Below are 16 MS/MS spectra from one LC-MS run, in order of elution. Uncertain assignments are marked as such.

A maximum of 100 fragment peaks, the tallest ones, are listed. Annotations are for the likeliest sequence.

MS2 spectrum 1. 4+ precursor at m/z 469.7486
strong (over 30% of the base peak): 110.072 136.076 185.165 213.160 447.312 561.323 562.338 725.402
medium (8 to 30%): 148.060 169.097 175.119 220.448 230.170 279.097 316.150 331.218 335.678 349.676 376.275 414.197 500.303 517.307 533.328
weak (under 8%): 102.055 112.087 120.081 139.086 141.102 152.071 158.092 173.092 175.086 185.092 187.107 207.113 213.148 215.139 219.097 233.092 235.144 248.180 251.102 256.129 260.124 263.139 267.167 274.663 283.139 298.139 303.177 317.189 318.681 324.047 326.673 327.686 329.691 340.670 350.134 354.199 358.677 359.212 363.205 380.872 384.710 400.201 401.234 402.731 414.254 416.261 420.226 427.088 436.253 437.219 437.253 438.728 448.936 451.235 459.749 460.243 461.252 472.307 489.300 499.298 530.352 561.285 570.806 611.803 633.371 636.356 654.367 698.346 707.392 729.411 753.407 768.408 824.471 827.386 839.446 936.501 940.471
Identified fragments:
110.07 immonium H
414.20 b_4 2+
517.31 y_4
175.12 y_1
349.68 b_3 2+
331.22 a_1
230.17 whole tag
416.26 y_3
359.21 b_1
561.29 b_2
460.24 y_8-NH3 2+
102.06 immonium E
303.18 y_2
459.75 y_8-H2O 2+
318.68 y_5-H2O 2+
698.35 b_3
327.69 y_5 2+
936.50 y_8
158.09 y_1-NH3
827.39 b_4
340.67 b_3-H2O 2+
768.41 y_6
940.47 b_5
654.37 y_5
499.30 y_4-H2O
636.36 y_5-H2O
420.23 y_7 2+
112.09 immonium R-NH3
839.45 y_7
611.80 b_8 2+
384.71 y_6 2+
Sequence: [TMT6plex]-EW[Oxidation]HELPANHTLQR [75%]

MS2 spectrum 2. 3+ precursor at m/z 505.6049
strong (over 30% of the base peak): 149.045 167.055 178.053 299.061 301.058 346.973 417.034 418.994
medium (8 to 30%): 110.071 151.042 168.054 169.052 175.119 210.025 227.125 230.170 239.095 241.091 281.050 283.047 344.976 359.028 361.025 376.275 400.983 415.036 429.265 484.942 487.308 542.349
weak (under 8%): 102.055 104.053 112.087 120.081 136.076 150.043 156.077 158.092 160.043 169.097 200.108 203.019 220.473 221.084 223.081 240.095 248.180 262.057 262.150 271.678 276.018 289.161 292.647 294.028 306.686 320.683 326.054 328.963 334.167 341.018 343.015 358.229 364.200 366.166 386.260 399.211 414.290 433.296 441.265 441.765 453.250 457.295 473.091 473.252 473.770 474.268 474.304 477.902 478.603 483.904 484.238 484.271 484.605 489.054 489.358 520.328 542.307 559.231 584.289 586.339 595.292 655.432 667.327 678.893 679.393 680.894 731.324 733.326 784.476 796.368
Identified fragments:
230.17 whole tag
542.35 b_3
175.12 y_1
110.07 immonium H
429.27 b_2
655.43 b_4
584.29 y_5
102.06 immonium E
784.48 b_5
104.05 immonium M
399.21 y_3
667.33 y_6-CH4SO
262.15 y_2
484.27 precursor-CH4SO 3+
796.37 y_7-CH4SO
366.17 y_6 2+
112.09 immonium R-NH3
334.17 y_6-CH4SO 2+
158.09 y_1-NH3
358.23 b_1
731.32 y_6
292.65 y_5 2+
200.11 y_3 2+
Sequence: [TMT6plex]-QALLEM[Oxidation]GQHSR [80%]

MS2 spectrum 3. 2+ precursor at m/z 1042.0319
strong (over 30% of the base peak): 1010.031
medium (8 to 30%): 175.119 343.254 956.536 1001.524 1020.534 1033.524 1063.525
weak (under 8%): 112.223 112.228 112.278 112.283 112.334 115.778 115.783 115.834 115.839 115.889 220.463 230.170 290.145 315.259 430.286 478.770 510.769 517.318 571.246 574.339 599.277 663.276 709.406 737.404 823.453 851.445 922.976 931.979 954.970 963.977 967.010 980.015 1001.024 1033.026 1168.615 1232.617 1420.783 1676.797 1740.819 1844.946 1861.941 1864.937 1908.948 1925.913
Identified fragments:
1010.03 precursor-CH4SO 2+
1063.53 b_8
175.12 y_1
956.54 y_6-CH4SO
1020.53 y_6
1033.52 precursor-NH3 2+
343.25 b_1
230.17 whole tag
851.45 b_6
290.15 y_2
1033.03 precursor-H2O 2+
315.26 a_1
599.28 y_5-CH4SO
430.29 b_2
737.40 b_5
663.28 y_5
1420.78 b_9
1232.62 y_8
1168.62 y_8-CH4SO
1844.95 b_13-CH4SO
517.32 b_3
954.97 b_13 2+
1676.80 y_13-CH4SO
574.34 b_4
709.41 a_5
1908.95 b_13
823.45 a_6
1740.82 y_13
Sequence: [TMT6plex]-ISSGYNPDK[TMT6plex]PM[Oxidation]EDR [98%]

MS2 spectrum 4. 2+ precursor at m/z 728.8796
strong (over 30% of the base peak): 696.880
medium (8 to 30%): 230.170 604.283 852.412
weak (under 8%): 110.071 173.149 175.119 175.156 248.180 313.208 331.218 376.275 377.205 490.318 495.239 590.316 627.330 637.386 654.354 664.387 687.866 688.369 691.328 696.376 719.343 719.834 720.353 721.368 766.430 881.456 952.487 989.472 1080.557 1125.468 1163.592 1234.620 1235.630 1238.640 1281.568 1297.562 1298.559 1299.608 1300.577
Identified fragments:
696.88 precursor-CH4SO 2+
230.17 whole tag
627.33 b_4-CH4SO
766.43 y_4
377.21 b_1
376.28 y_1
637.39 y_3
1080.56 y_7
952.49 y_6
691.33 b_4
490.32 y_2
881.46 y_5
Sequence: [TMT6plex]-M[Oxidation]QAN[Deamidated]EFNK[TMT6plex] [90%]

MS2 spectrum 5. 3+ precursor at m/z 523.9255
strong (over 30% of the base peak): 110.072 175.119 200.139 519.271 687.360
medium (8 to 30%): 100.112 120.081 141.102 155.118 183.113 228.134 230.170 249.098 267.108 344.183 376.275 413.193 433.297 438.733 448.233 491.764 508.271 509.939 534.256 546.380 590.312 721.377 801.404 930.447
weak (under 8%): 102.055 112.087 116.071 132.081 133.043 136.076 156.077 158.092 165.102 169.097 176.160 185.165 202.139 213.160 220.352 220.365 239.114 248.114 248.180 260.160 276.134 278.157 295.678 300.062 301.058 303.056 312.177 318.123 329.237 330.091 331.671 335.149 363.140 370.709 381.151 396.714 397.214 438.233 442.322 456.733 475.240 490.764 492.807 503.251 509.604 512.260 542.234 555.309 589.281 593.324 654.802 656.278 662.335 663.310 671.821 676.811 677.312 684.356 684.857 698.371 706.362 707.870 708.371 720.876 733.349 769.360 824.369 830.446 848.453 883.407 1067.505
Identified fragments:
200.14 a_2
110.07 immonium H
175.12 y_1
519.27 y_4
687.36 y_6
120.08 immonium F
534.26 y_9 2+
801.40 y_7
141.10 int PA-CO
228.13 b_2
930.45 y_8
590.31 y_5
448.23 y_3
249.10 int HE-H2O
267.11 int HE
413.19 int FQH
344.18 y_6 2+
1067.51 y_9
589.28 y_10-H2O 2+
335.15 y_2
883.41 b_7
158.09 y_1-NH3
318.12 y_2-NH3
381.15 int HEN
102.06 immonium E
671.82 y_11 2+
542.23 int FQHE
276.13 int FQ
363.14 int HEN-H2O
169.10 int PA
112.09 immonium R-NH3
239.11 int HE-CO
133.04 immonium C(cam)
769.36 b_6
663.31 y_11-NH3 2+
Sequence: NIFQHENPAALC[Carbamidomethyl]R [99%]

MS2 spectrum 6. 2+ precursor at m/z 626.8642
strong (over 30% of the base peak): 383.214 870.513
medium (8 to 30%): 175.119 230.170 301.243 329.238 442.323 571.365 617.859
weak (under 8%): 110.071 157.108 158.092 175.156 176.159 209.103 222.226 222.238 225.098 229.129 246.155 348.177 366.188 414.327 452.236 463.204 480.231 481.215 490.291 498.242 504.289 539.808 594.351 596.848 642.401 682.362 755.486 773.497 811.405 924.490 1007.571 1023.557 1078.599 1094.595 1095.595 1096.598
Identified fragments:
383.21 y_3
870.51 b_6
175.12 y_1
329.24 b_1
230.17 whole tag
617.86 precursor-H2O 2+
571.37 b_3
301.24 a_1
442.32 b_2
642.40 b_4
755.49 b_5
498.24 y_4
504.29 b_7 2+
924.49 y_8
366.19 y_3-NH3
110.07 immonium H
682.36 y_6
246.16 y_2
480.23 y_4-H2O
811.41 y_7
209.10 int HA
1007.57 b_7
1078.60 b_8
539.81 b_8 2+
481.22 y_4-NH3
414.33 a_2
157.11 y_1-H2O
229.13 y_2-NH3
158.09 y_1-NH3
Sequence: [TMT6plex]-VIEALN[Deamidated]HAR [99%]

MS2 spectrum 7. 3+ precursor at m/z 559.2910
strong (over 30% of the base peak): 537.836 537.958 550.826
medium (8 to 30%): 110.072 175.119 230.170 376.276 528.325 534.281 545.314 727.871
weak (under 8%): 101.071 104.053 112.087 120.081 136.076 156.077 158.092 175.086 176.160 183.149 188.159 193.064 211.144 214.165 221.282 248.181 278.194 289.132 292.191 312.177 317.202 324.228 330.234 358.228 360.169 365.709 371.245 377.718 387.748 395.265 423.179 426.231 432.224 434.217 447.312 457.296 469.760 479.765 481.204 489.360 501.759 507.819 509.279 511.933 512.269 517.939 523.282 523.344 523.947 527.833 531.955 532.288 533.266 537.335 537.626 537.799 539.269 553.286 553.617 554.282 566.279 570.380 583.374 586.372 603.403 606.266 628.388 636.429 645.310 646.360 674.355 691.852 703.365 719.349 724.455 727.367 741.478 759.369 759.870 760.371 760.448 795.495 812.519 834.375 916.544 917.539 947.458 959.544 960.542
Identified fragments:
537.96 precursor-CH4SO 3+
230.17 whole tag
534.28 y_7-CH4SO 2+
376.28 y_1
545.31 b_3
469.76 y_6-CH4SO 2+
566.28 y_7 2+
104.05 immonium M
674.36 b_4
603.40 y_3
489.36 y_2
553.62 precursor-NH3 3+
646.36 a_4
553.29 precursor-H2O 3+
377.72 y_4 2+
501.76 y_6 2+
586.37 y_3-NH3
317.20 b_1
Sequence: [TMT6plex]-SIDEM[Oxidation]TENLK[TMT6plex] + a sodium ion in place of a proton (+21.982 Da) (site open) [40%]

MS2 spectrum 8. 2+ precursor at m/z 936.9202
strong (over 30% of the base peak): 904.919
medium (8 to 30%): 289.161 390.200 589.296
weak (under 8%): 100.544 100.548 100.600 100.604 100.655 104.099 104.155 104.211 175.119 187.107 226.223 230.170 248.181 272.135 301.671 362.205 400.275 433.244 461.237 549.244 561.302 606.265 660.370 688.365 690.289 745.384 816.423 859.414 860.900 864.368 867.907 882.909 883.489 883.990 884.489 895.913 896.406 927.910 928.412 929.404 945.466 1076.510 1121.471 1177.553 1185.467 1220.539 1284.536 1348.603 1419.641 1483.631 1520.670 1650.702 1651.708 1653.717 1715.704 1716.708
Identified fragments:
904.92 precursor-CH4SO 2+
589.30 b_3
289.16 y_2
390.20 b_1
230.17 whole tag
688.37 b_4
175.12 y_1
945.47 b_7
461.24 b_2
1121.47 y_10-CH4SO
928.41 precursor-H2O 2+ isotope
362.21 a_1
816.42 b_6
1185.47 y_10
864.37 y_7-CH4SO
927.91 precursor-H2O 2+
660.37 a_4
1220.54 y_11-CH4SO
1419.64 y_13-CH4SO
1076.51 b_8
745.38 b_5
433.24 a_2
272.14 y_2-NH3
1177.55 b_9
1483.63 y_13
561.30 a_3
1348.60 y_12-CH4SO
549.24 y_4
1520.67 b_12-CH4SO
1284.54 y_11
Sequence: [TMT6plex]-C[Carbamidomethyl]AQVGAEMTM[Oxidation]MENR [95%]

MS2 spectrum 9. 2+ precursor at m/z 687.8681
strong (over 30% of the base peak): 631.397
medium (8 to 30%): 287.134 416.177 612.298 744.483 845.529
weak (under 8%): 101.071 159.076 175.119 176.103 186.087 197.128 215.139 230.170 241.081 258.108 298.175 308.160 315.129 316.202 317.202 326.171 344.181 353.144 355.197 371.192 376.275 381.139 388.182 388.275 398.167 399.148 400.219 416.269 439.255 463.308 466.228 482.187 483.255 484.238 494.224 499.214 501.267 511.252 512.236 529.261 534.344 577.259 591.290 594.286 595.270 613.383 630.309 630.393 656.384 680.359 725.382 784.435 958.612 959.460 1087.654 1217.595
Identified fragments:
230.17 whole tag
416.27 b_2
959.46 y_9
317.20 b_1
591.29 y_5
175.12 y_1
784.44 b_6
388.28 a_2
Sequence: [TMT6plex]-SVPVGDEVMGR [40%]

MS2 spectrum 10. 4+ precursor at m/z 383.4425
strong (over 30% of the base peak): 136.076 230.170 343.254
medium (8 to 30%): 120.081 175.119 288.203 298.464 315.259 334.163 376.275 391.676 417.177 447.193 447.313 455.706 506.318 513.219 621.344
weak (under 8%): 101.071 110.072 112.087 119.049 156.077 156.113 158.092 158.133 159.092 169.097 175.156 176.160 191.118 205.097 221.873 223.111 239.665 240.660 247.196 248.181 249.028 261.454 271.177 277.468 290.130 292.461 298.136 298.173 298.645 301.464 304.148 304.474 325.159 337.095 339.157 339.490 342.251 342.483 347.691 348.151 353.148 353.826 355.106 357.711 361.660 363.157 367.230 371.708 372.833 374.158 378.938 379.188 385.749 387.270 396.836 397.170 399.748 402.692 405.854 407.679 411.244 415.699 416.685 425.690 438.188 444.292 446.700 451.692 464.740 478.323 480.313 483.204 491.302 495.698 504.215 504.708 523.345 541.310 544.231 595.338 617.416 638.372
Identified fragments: no ion series assigned
Sequence: unknown

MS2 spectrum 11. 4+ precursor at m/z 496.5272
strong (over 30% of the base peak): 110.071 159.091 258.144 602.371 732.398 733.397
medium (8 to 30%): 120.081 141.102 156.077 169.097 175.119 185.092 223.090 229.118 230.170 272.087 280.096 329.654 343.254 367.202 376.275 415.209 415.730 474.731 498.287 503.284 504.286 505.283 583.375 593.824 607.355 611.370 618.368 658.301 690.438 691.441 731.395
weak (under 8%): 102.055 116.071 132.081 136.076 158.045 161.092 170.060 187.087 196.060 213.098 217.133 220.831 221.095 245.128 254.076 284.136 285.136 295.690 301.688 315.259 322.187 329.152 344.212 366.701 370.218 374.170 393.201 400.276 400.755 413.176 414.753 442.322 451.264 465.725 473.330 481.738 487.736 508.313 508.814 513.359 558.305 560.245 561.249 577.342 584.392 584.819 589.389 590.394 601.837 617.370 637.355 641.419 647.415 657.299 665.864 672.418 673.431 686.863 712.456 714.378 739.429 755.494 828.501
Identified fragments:
110.07 immonium H
159.09 immonium W
602.37 y_3
498.29 b_4
611.37 b_5
230.17 whole tag
583.38 a_5
376.28 y_1
593.82 y_8 2+
120.08 immonium F
558.31 y_7 2+
370.22 y_4 2+
584.82 y_8-H2O 2+
344.21 b_2
301.69 y_3 2+
686.86 y_9 2+
102.06 immonium E
739.43 y_4
Sequence: [TMT6plex]-GGPGLWATQFHPEK[TMT6plex] [99%]

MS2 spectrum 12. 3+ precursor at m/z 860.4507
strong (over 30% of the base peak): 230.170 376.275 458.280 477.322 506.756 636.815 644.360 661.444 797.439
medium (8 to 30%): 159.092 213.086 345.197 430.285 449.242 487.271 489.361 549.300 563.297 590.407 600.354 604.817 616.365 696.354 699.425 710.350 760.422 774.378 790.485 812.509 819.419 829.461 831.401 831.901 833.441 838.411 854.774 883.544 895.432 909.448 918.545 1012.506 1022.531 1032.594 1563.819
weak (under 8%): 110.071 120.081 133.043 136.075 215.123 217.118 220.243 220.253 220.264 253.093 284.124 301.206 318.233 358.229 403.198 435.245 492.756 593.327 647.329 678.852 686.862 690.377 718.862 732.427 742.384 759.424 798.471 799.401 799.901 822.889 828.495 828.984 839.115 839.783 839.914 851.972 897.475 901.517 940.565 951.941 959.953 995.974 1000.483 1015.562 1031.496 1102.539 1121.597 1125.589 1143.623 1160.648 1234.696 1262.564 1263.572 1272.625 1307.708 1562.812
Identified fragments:
506.76 b_6 2+
376.28 y_1
477.32 y_2
661.44 y_4
636.82 b_8 2+
230.17 whole tag
790.49 y_5
563.30 b_7 2+
590.41 y_3
1032.59 y_7
159.09 immonium W
774.38 b_10 2+
760.42 b_4
918.55 y_6
1012.51 b_6
710.35 b_9 2+
831.90 b_11 2+ isotope
854.77 precursor-NH3 3+
895.43 b_12 2+
449.24 b_5 2+
831.40 b_11 2+
110.07 immonium H
1125.59 b_7
897.48 b_5
1307.71 y_9
647.33 b_3
1160.65 y_8
839.12 precursor-CH4SO 3+
901.52 y_6-NH3
301.21 b_1
959.95 b_13 2+
1102.54 b_16 2+
120.08 immonium F
253.09 int HD
1143.62 y_8-NH3
822.89 b_11-NH3 2+
1015.56 y_7-NH3
1272.63 b_8
732.43 a_4
Sequence: [TMT6plex]-AW[Dioxidation]QLHDIM[Oxidation]FQNQEALTK[TMT6plex] [90%]

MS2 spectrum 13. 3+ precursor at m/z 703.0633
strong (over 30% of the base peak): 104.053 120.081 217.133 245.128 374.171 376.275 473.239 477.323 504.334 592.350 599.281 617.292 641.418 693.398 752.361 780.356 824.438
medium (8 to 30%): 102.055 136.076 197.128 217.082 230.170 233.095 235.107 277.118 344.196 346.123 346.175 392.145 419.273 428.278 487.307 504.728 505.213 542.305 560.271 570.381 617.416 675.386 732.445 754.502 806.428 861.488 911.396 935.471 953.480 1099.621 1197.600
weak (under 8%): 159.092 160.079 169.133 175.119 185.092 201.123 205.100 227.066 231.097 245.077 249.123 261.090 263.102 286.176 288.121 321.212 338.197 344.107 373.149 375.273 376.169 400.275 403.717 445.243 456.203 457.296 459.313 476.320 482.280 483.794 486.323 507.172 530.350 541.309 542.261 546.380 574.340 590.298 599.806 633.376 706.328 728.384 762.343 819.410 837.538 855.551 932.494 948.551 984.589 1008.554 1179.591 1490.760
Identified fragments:
376.28 y_1
504.33 y_2
120.08 immonium F
641.42 b_5
230.17 whole tag
754.50 b_6
1099.62 b_9
732.45 y_4
570.38 b_4
346.12 int TED
617.42 y_3
861.49 y_5
487.31 y_2-NH3
102.06 immonium E
392.15 int EDF
855.55 b_7
286.18 int ALT
984.59 b_8
1490.76 b_12
457.30 b_3
1008.55 y_6
400.28 b_2
507.17 int DFED
486.32 y_2-H2O
837.54 b_7-H2O
Sequence: [TMT6plex]-GIGLALTEDFEDIQK[TMT6plex] [99%]

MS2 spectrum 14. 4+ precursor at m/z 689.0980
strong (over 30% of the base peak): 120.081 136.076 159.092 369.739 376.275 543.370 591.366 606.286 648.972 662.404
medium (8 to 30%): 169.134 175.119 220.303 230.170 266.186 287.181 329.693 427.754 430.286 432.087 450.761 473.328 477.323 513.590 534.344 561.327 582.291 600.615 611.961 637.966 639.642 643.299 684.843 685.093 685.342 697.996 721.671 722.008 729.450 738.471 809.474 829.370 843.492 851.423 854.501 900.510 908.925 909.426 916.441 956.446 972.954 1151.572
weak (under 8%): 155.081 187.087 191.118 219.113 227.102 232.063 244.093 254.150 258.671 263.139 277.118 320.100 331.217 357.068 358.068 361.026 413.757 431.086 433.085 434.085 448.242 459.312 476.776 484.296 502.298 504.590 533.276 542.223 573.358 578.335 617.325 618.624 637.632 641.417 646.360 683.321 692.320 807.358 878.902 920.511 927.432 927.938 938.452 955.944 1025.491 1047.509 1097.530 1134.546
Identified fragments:
591.37 y_4
120.08 immonium F
543.37 b_3
662.40 y_5
376.28 y_1
159.09 immonium W
136.08 immonium Y
534.34 y_3
230.17 whole tag
729.45 b_4
477.32 y_2
900.51 b_6
430.29 b_2
685.09 precursor-NH3 4+ isotope
685.34 precursor-NH3 4+ 2nd isotope
829.37 y_13 2+
287.18 y_4-H2O 2+
843.49 b_5
684.84 precursor-NH3 4+
809.47 y_6
956.45 y_16 2+ isotope
927.94 y_15 2+ isotope
573.36 y_4-H2O
254.15 int GPV
955.94 y_16 2+
920.51 y_7-NH3
878.90 y_14 2+
191.12 int AF-CO
331.22 b_1
155.08 int GP
927.43 y_15 2+
258.67 y_3-H2O 2+
459.31 y_2-H2O
244.09 int DQ
219.11 int AF
Sequence: [TMT6plex]-TVLWNGPVGAFEYDQFAGGTK[TMT6plex], carrying a calcium ion in place of two protons (+37.947 Da) at an undetermined site [90%]

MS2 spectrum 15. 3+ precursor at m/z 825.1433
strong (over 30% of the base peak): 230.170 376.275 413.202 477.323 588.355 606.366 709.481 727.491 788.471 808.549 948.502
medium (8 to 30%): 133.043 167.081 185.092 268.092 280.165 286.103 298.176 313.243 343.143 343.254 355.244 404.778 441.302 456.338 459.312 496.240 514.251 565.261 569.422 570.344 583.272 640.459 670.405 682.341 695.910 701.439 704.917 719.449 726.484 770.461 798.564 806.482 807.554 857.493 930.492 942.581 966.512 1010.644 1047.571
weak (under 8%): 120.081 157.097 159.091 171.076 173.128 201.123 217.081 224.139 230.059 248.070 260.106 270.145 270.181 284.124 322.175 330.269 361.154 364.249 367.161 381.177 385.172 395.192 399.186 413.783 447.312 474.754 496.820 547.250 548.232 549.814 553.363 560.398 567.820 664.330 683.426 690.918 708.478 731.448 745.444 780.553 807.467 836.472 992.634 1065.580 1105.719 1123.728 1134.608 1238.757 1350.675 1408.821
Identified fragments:
808.55 b_6-H2O
413.20 int PSLD
727.49 b_5
230.17 whole tag
588.36 y_3
948.50 y_6
788.47 y_5
709.48 b_5-H2O
376.28 y_1
477.32 y_2
640.46 b_4
570.34 y_3-H2O
280.17 int PSL-H2O
569.42 b_3
701.44 y_4
456.34 b_2
185.09 int PS
167.08 int PS-H2O
930.49 y_6-H2O
343.25 b_1
1010.64 b_8
514.25 int PSLDT
133.04 immonium C(cam)
770.46 y_5-H2O
1047.57 y_7
298.18 int PSL
343.14 int C[Carbamidomethyl]SI-H2O
459.31 y_2-H2O
1134.61 y_8
1350.68 y_10
248.07 int C[Carbamidomethyl]S
1123.73 b_9
474.75 y_6 2+
1238.76 b_10
992.63 b_8-H2O
683.43 y_4-H2O
1408.82 b_12-H2O
217.08 int DT
157.10 int PS-CO
260.11 int VC[Carbamidomethyl]
173.13 int SL-CO
230.06 int C[Carbamidomethyl]S-H2O
1105.72 b_9-H2O
361.15 int C[Carbamidomethyl]SI
201.12 int SL
Sequence: [TMT6plex]-LIIASVPSLDTSVC[Carbamidomethyl]SIE[Dehydrated]TK[TMT6plex] [50%]; or [TMT6plex]-LIIASVPSLDTSVC[Carbamidomethyl]S[Dehydrated]IETK[TMT6plex] [25%]; or [TMT6plex]-LIIASVPSLDTSVC[Carbamidomethyl]SIET[Dehydrated]K[TMT6plex] [10%]
The peaks do not settle the modification site.

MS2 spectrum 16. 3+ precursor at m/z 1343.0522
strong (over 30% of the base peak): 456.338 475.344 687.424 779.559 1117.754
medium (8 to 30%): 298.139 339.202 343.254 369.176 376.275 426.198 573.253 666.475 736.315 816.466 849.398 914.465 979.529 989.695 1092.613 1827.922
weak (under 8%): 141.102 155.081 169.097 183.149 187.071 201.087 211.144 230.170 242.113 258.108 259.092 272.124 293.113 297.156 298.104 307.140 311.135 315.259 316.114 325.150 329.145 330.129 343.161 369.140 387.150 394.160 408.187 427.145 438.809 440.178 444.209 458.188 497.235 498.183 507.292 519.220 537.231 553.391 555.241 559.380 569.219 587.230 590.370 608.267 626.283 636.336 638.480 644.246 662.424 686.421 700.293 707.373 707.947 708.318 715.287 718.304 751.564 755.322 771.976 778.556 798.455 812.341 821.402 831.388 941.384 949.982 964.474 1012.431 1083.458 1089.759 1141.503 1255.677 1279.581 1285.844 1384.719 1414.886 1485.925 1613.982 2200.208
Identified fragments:
687.42 y_4
779.56 b_5
1117.75 b_8
456.34 b_2
475.34 y_2
979.53 y_6
376.28 y_1
666.48 b_4
816.47 y_5
298.14 int PAE
914.47 y_14 2+
339.20 int PIQ
989.70 b_7
426.20 int QPAE
343.25 b_1
1827.92 y_14
369.18 int PAEA
1092.61 y_7
573.25 int PGSTTE
1255.68 y_8
497.24 int PAEAGA
258.11 int EAG
230.17 whole tag
201.09 int AE
1414.89 b_11
798.46 y_5-H2O
169.10 int PA
329.15 int AEAG
387.15 int GAEE
316.11 int EEG
751.56 a_5
343.16 int PGST
1485.93 b_12
187.07 int EG
242.11 int PGS
1285.84 b_10
259.09 int EE
298.10 int EEG-H2O
949.98 y_15 2+
638.48 a_4
636.34 int PIQPAE
155.08 int PG
1613.98 b_14
315.26 a_1
662.42 int PILPIQ
590.37 y_3
2200.21 b_20
1384.72 y_9
272.12 int AEA
444.21 int PGSTT
1089.76 a_8
211.14 int LP
183.15 int LP-CO
553.39 b_3
297.16 int QPA
394.16 int TEY
293.11 int EY
330.13 int AEE
507.29 int PIQPA
141.10 int PA-CO
Sequence: [TMT6plex]-ILPILPIQPAEAGAEEGEAAPGSTTEYIYEPDVK[TMT6plex] [99%]

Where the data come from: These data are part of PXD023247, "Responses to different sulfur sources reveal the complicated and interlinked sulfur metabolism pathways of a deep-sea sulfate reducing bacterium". Taxon: Oceanidesulfovibrio marinus. Recorded for this sample: run type: fraction series; strain: CS1; material: cells. enzyme=trypsin. Acquired on Q Exactive Plus with HCD.